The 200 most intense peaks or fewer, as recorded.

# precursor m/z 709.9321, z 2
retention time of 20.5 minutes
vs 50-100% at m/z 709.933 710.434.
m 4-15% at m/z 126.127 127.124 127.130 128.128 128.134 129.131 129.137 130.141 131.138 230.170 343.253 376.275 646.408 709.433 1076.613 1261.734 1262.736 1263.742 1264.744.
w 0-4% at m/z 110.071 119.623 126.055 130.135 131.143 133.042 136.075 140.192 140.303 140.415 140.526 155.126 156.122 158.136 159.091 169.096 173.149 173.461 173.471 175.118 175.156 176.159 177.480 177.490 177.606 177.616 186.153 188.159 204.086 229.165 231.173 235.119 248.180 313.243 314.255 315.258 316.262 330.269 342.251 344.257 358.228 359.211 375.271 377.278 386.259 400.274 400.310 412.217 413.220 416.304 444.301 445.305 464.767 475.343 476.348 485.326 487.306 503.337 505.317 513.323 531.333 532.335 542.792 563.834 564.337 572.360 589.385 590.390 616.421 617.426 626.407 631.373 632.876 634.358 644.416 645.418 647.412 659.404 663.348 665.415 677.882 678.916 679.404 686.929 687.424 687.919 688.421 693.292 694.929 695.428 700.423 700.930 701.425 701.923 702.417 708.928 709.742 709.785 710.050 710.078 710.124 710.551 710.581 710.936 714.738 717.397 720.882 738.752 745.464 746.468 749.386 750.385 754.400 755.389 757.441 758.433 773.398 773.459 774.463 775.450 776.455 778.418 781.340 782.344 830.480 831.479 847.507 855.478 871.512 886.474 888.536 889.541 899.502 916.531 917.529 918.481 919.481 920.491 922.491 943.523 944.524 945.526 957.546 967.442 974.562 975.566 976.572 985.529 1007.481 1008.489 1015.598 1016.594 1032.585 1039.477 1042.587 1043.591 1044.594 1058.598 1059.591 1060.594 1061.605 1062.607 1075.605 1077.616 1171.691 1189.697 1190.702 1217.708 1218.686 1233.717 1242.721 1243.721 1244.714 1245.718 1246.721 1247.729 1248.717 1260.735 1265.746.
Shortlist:
1. [TMT6plex]-ITSLEGNVK[TMT6plex] (0.99)
Modified residues: a TMT 6/10/11-plex tag on the N-terminus and a TMT 6/10/11-plex tag on K9
Calculated mass: 1417.8546 Da
Cleavages seen: 8 of 8
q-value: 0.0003
Neutral mass: 1417.850 Da
Residues the ladder does not order: none
Explained peaks: {"709.93": "p^2", "230.17": "tag ion", "1076.61": "y_8", "129.14": "reporter ion", "343.25": "b_1", "127.13": "reporter ion", "646.41": "y_4", "131.14": "reporter ion", "130.14": "reporter ion", "126.13": "reporter ion", "127.12": "reporter ion", "376.28": "y_1", "128.13": "reporter ion", "129.13": "reporter ion", "128.13": "reporter ion", "773.46": "b_5", "775.45": "y_5", "701.43": "p-NH3^2", "315.26": "a_1", "1077.62": "y_8 M+1", "975.57": "y_7", "700.93": "p-H2O^2", "944.52": "b_7", "531.33": "b_3", "444.30": "b_2", "1043.59": "b_8", "644.42": "b_4", "888.54": "y_6", "475.34": "y_2", "976.57": "y_7 M+1", "701.92": "p-NH3^2 M+1", "945.53": "b_7 M+1", "774.46": "b_5 M+1", "830.48": "b_6", "1044.59": "b_8 M+1", "647.41": "y_4 M+1", "589.39": "y_3", "776.46": "y_5 M+1", "616.42": "a_4", "889.54": "y_6 M+1", "916.53": "a_7", "377.28": "y_1 M+1", "344.26": "b_1 M+1", "745.46": "a_5", "645.42": "b_4 M+1", "757.44": "y_5-H2O", "1015.60": "a_8", "626.41": "b_4-H2O", "130.14": "reporter ion", "231.17": "tag ion M+1", "513.32": "b_3-H2O", "503.34": "a_3", "316.26": "a_1 M+1", "532.34": "b_3 M+1", "1058.60": "y_8-H2O", "445.31": "b_2 M+1", "572.36": "y_3-NH3", "416.30": "a_2", "476.35": "y_2 M+1", "917.53": "a_7 M+1", "1016.59": "a_8 M+1", "831.48": "b_6 M+1", "746.47": "a_5 M+1", "590.39": "y_3 M+1", "131.14": "reporter ion", "617.43": "a_4 M+1", "871.51": "y_6-NH3", "957.55": "y_7-H2O"}

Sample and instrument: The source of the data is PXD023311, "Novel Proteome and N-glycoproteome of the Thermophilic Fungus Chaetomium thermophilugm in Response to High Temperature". The sample was sourced from Thermochaetoides thermophila. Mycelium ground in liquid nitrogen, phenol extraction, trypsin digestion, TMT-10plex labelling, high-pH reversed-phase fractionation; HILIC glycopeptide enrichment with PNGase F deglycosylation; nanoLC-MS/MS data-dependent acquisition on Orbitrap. Sample conditions: strain: CGMCC 3.17990; material: mycelium; medium: CCM medium; time: 3 days growth; temperature: 30, 50 and 55 °C mixed in one TMT set; fraction: 8. Proteolytic enzyme: trypsin. Fragment spectra were generated by HCD and measured on Q Exactive Plus.